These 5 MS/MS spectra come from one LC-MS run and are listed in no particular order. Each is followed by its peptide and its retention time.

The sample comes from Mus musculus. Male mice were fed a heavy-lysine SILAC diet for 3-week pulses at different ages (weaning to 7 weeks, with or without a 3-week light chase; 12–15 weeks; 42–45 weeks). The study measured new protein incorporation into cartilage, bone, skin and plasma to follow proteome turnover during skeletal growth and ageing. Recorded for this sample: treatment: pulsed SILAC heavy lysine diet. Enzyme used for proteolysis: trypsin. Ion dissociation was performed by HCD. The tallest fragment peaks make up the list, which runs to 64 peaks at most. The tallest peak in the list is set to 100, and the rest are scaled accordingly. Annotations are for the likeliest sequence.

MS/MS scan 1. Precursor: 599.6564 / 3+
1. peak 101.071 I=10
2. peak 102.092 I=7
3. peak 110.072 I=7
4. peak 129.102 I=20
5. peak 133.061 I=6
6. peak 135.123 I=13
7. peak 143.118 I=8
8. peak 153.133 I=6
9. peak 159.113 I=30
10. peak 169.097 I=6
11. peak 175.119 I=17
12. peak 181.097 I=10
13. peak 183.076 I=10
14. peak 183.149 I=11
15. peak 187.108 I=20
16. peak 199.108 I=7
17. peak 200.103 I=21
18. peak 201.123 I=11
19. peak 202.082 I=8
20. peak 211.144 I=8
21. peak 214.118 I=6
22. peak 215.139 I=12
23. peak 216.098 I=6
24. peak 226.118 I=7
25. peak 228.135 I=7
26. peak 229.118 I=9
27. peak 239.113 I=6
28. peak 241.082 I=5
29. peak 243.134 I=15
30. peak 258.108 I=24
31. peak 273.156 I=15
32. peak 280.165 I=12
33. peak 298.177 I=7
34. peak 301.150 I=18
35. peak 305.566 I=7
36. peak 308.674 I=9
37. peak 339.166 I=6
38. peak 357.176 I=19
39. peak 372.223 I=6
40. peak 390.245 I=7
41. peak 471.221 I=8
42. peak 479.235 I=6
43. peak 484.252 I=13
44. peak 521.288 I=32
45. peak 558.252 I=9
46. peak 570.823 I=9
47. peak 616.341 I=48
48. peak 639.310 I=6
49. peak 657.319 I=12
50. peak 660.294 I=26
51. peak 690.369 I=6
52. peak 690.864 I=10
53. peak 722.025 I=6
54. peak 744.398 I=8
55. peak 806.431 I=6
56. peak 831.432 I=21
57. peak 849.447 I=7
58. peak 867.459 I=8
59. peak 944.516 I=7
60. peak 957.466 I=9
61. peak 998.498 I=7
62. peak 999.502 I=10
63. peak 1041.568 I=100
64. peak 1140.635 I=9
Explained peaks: 175.12 [y1 +R], 390.25 [y3 +SK], 616.34 [y5 +PE], 308.67 [y5++], 744.40 [y6 +Q], 831.43 [y7 +S], 944.52 [y8 +L], 1041.57 [y9 +P], 521.29 [y9++], 1140.64 [y10 +V], 570.82 [y10++], 849.45 [y16++], 187.11 [b2 +VS], 301.15 [b4 +GG], 657.32 [b7 +VQE], 690.37 [y12-H2O++], 690.86 [y12-NH3++], 169.10 [b2-H2O], 226.12 [b3-H2O], 639.31 [b7-H2O], 159.11 [a2], 273.16 [a4], 183.15 [int(PL-CO)], 201.12 [int(LS)], 202.08 [int(SGG)], 211.14 [int(PL)], 214.12 [int(GGV)], 216.10 [int(SQ)], 228.14 [int(VQ)], 229.12 [int(EV)], 258.11 [int(QE)], 280.17 [int(PLS-H2O)], 298.18 [int(PLS)], 339.17 [int(VQE-H2O)], 357.18 [int(VQE)], 101.07 [imm. Q]
Proposed peptide: VSGGVQEVPLSQPESKR
Confidence in the match: confident
Recorded at 31.5 min

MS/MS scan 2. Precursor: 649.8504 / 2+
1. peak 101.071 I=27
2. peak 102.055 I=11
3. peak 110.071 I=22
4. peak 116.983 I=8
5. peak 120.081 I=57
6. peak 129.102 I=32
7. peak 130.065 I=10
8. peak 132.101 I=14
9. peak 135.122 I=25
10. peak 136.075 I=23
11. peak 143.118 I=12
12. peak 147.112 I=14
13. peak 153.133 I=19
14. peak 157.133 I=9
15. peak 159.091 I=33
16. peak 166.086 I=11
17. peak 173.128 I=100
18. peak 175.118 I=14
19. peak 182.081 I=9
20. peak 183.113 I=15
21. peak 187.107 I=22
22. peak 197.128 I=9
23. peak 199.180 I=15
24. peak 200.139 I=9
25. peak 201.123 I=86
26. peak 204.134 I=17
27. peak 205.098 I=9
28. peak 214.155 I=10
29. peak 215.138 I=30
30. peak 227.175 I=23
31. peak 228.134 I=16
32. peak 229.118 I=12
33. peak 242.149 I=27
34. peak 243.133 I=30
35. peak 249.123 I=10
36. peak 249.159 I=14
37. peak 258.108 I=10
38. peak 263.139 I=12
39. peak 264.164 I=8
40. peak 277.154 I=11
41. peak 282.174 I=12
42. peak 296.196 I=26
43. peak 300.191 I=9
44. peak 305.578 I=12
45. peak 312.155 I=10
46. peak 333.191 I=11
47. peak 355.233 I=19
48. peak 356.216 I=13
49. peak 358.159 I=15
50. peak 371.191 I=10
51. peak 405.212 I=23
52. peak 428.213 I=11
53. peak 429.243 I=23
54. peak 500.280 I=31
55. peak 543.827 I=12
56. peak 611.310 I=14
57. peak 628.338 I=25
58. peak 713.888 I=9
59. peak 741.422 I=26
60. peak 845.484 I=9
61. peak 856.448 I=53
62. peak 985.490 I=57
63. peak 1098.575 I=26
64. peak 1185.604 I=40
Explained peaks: 153.13 [y1 +K[+6.0201]], 282.17 [y2 +E], 429.24 [y3 +F], 500.28 [y4 +A], 628.34 [y5 +Q], 741.42 [y6 +I], 856.45 [y7 +D], 985.49 [y8 +E], 1098.58 [y9 +L], 1185.60 [y10 +S], 201.12 [b2 +IS], 135.12 [y1-H2O], 264.16 [y2-H2O], 611.31 [y5-NH3], 183.11 [b2-H2O], 296.20 [b3-H2O], 173.13 [a2], 214.16 [int(IQ-CO)], 215.14 [int(LE-CO)], 229.12 [int(DI)], 242.15 [int(IQ)], 243.13 [int(LE)], 358.16 [int(LED)], 428.21 [int(DIQA)], 101.07 [imm. Q], 102.06 [imm. E], 120.08 [imm. F]
Proposed peptide: ISLEDIQAFEK[+6.0201]
Confidence in the match: confident
Recorded at 55.5 min

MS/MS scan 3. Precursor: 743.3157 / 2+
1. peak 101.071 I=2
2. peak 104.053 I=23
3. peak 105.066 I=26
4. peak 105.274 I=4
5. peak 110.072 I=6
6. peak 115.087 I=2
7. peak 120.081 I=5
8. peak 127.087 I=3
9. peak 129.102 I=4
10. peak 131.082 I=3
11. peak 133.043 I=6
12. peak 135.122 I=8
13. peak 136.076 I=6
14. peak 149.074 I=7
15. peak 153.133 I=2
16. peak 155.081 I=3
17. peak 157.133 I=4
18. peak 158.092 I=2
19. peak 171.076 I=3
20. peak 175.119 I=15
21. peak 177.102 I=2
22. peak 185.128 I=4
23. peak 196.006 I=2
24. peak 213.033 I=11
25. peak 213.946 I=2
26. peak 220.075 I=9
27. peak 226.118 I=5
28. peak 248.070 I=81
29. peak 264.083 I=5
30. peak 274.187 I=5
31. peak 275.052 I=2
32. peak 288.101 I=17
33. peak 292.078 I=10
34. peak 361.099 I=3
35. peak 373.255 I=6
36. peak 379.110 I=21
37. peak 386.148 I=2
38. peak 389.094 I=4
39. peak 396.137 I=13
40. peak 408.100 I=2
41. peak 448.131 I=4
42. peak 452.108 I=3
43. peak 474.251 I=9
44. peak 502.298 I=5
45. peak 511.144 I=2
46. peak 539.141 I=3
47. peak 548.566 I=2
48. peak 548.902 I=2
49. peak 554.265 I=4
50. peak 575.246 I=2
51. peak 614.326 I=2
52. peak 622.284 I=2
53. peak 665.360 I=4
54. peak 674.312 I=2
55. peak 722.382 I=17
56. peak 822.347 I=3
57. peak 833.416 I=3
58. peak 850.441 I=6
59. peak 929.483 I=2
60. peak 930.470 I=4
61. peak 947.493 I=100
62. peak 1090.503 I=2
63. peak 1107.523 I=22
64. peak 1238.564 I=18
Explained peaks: 175.12 [y1 +R], 274.19 [y2 +V], 373.26 [y3 +V], 502.30 [y4 +E], 665.36 [y5 +Y], 722.38 [y6 +G], 850.44 [y7 +Q], 947.49 [y8 +P], 474.25 [y8++], 1107.52 [y9 +C[+57.0215]], 554.27 [y9++], 1238.56 [y10 +M], 248.07 [b2 +SC[+57.0215]], 379.11 [b3 +M], 539.14 [b4 +C[+57.0215]], 158.09 [y1-NH3], 833.42 [y7-NH3], 929.48 [y8-H2O], 930.47 [y8-NH3], 1090.50 [y9-NH3], 361.10 [b3-H2O], 220.08 [a2], 511.14 [a4], 226.12 [int(PQ)], 264.08 [int(C[+57.0215]M-CO)], 292.08 [int(C[+57.0215]M)], 386.15 [int(C[+57.0215]PQ)], 452.11 [int(C[+57.0215]MC[+57.0215])], 575.25 [int(PQGYE)], 674.31 [int(PQGYEV)], 101.07 [imm. Q], 104.05 [imm. M], 133.04 [imm. C(cam)], 136.08 [imm. Y]
Proposed peptide: SC[+57.0215]MC[+57.0215]PQGYEVVR
Confidence in the match: confident
Recorded at 36.7 min

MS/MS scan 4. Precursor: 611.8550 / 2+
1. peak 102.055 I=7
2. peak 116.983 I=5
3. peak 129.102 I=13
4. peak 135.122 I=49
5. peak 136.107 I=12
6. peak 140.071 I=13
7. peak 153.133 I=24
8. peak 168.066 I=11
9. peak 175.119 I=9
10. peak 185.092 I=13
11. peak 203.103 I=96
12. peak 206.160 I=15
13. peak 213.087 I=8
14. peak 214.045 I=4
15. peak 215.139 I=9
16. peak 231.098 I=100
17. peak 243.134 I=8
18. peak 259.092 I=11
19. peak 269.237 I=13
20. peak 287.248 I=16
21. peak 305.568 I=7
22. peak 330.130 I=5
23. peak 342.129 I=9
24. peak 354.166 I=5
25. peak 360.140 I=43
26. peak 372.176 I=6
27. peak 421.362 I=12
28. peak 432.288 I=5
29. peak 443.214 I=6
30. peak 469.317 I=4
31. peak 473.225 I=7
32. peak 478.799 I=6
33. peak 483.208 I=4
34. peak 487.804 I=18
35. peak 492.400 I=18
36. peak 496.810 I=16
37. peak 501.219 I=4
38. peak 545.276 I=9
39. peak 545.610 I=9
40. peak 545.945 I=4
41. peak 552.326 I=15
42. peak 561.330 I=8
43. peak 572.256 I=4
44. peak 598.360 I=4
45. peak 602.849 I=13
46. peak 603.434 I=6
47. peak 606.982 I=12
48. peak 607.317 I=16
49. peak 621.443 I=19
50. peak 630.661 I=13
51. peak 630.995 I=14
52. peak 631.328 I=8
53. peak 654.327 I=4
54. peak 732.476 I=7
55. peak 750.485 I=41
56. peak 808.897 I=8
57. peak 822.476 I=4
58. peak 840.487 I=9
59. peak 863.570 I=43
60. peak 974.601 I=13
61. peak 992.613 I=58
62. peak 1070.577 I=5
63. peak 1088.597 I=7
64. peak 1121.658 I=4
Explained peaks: 153.13 [y1 +K[+6.0201]], 287.25 [y2 +K[+6.0201]], 421.36 [y3 +K[+6.0201]], 492.40 [y4 +A], 621.44 [y5 +E], 750.49 [y6 +E], 863.57 [y7 +L], 432.29 [y7++], 992.61 [y8 +E], 496.81 [y8++], 1121.66 [y9 +E], 561.33 [y9++], 231.10 [b2 +TE], 360.14 [b3 +E], 473.23 [b4 +L], 1070.58 [b9], 135.12 [y1-H2O], 136.11 [y1-NH3], 269.24 [y2-H2O], 603.43 [y5-H2O], 732.48 [y6-H2O], 974.60 [y8-H2O], 487.80 [y8-H2O++], 552.33 [y9-H2O++], 213.09 [b2-H2O], 342.13 [b3-H2O], 203.10 [a2], 602.85 [p-H2O++], 206.16 [int(AK[+6.0201])], 215.14 [int(EL-CO)], 243.13 [int(EL)], 259.09 [int(EE)], 330.13 [int(EEA)], 354.17 [int(EEL-H2O)], 372.18 [int(EEL)], 443.21 [int(LEEA)], 469.32 [int(EAK[+6.0201]K[+6.0201])], 501.22 [int(EELE)], 102.06 [imm. E]
Proposed peptide: TEELEEAK[+6.0201]K[+6.0201]K[+6.0201]
Confidence in the match: confident
Recorded at 20.5 min

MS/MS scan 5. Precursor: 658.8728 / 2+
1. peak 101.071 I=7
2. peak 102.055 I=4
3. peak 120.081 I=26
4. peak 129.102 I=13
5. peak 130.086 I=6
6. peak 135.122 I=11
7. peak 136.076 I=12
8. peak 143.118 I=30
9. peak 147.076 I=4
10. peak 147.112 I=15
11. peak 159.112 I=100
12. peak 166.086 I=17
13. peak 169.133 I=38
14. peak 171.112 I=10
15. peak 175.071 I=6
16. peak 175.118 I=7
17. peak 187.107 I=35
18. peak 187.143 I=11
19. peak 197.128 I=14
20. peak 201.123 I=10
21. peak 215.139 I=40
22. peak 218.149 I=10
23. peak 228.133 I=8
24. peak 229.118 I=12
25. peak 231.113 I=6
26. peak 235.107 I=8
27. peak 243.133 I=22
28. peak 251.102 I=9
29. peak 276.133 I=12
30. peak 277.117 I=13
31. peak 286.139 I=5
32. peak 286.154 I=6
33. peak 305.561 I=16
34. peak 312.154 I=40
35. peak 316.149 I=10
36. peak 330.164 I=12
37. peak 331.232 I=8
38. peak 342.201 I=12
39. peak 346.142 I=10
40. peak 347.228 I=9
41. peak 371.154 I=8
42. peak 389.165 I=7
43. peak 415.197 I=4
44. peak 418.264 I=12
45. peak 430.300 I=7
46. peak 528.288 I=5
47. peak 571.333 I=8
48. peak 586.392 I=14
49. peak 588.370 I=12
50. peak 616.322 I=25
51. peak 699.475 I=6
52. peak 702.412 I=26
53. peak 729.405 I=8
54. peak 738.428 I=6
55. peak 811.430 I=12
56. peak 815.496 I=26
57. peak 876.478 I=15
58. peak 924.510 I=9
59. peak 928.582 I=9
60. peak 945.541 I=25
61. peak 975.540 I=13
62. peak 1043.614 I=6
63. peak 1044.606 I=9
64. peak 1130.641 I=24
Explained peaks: 147.11 [y1 +K], 347.23 [y3 +SL], 418.26 [y4 +A], 588.37 [y6 +GI], 702.41 [y7 +N], 815.50 [y8 +I], 928.58 [y9 +L], 1043.61 [y10 +D], 1130.64 [y11 +S], 187.11 [b2 +SV], 389.17 [b4 +SD], 129.10 [y1-H2O], 130.09 [y1-NH3], 371.15 [b4-H2O], 159.11 [a2], 316.15 [int(SDL)], 342.20 [int(DLI)]
Proposed peptide: SVSDLINGIASLK
Confidence in the match: confident
Recorded at 62.7 min